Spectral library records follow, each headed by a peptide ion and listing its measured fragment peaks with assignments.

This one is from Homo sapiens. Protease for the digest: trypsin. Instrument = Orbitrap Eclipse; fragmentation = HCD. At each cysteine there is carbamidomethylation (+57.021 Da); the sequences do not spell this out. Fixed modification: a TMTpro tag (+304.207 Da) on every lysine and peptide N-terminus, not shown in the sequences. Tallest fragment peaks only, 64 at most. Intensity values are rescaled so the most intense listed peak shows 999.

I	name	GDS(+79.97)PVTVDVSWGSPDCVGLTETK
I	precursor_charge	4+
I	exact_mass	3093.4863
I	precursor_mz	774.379
No. m/z intensity annotation
1 120.080 108
2 159.091 574 immonium W
3 173.128 210 int. VT-CO
4 181.614 193
5 185.091 127 int. SP
6 187.107 173 int. VS
7 199.071 97
8 201.123 251 int. VT
9 213.086 310 int. PD
10 215.102 114 int. VD
11 227.065 116
12 230.113 112
13 230.170 147
14 231.097 115 int. TE
15 245.076 182
16 246.123 103 int. SW-CO
17 274.118 111 int. SW
18 282.108 227
19 305.213 154 whole tag
20 308.174 927
21 316.149 412 int. TVD
22 322.171 236
23 345.122 107
24 357.708 999
25 362.235 101 b(1)
26 373.117 355 int. PDC
27 381.176 122
28 406.697 164
29 413.224 725
30 420.694 121
31 422.229 405
32 451.319 899 y(1)
33 462.212 258
34 471.218 426
35 472.185 139 int. PDCV
36 477.262 240 b(2)
37 511.747 132
38 546.284 829 b(3)-H3PO4
39 548.372 132
40 549.375 162
41 552.367 984 y(2)
42 643.336 208 b(4)-H3PO4
43 644.260 205 b(3)
44 663.398 131 y(3)-H2O
45 681.409 555 y(3)
46 714.409 154
47 725.479 396
48 734.484 162
49 742.404 347 b(5)-H3PO4
50 764.445 113 y(4)-H2O
51 782.456 689 y(4)
52 812.384 217 a(5)
53 825.440 241
54 840.380 625 b(5)
55 895.539 123 y(5)
56 923.417 537 b(6)-H2O
57 934.550 215 y(6)-H2O
58 952.560 581 y(6)
59 1022.484 148 b(7)-H2O
60 1051.627 109 y(7)
61 1057.544 199 b(8)-H3PO4
62 1155.520 266 b(8)
63 1225.635 138
64 1323.609 165 b(10)-H2O
END
Estimated probability: 99%

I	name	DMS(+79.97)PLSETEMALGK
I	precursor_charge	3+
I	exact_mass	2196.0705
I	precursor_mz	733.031
No. m/z intensity annotation
1 167.081 41
2 181.614 96
3 183.148 41
4 185.091 41
5 189.086 40 int. SE-CO
6 195.076 63
7 199.071 33 int. SE-H2O
8 213.086 112 int. ET-H2O
9 217.081 72 int. SE
10 230.169 65
11 231.097 125 int. ET
12 282.108 35
13 300.118 254 int. SET-H2O
14 305.214 48 whole tag
15 318.129 46 int. SET
16 342.129 65
17 345.184 398
18 359.181 376
19 362.137 33 int. TEM
20 379.727 50
21 401.725 543
22 415.723 101
23 420.241 145 b(1)
24 429.161 56
25 445.241 56
26 450.234 288
27 450.713 54
28 451.319 219 y(1)
29 459.239 199
30 464.711 108
31 500.758 35
32 507.338 38
33 508.227 94
34 508.341 999 y(2)
35 514.755 100
36 516.787 49
37 523.760 44
38 551.281 70 b(2)
39 556.273 82
40 565.279 271
41 565.313 47
42 574.284 40
43 605.262 44
44 614.267 74
45 620.302 514 b(3)-H3PO4
46 621.424 369 y(3)
47 629.799 43
48 678.788 50
49 692.461 194 y(4)
50 717.355 122 b(4)-H3PO4
51 718.279 81 b(3)
52 802.443 88
53 823.501 87 y(5)
54 830.438 277 b(5)-H3PO4
55 899.459 103
56 900.420 77 a(5)
57 917.470 52 b(6)-H3PO4
58 928.415 370 b(5)
59 997.435 178 b(6)-H2O
60 1046.512 60 b(7)-H3PO4
61 1126.477 44 b(7)-H2O
62 1144.488 33 b(7)
63 1227.525 40 b(8)-H2O
64 1276.602 37 b(9)-H3PO4
END
Estimated probability: 99%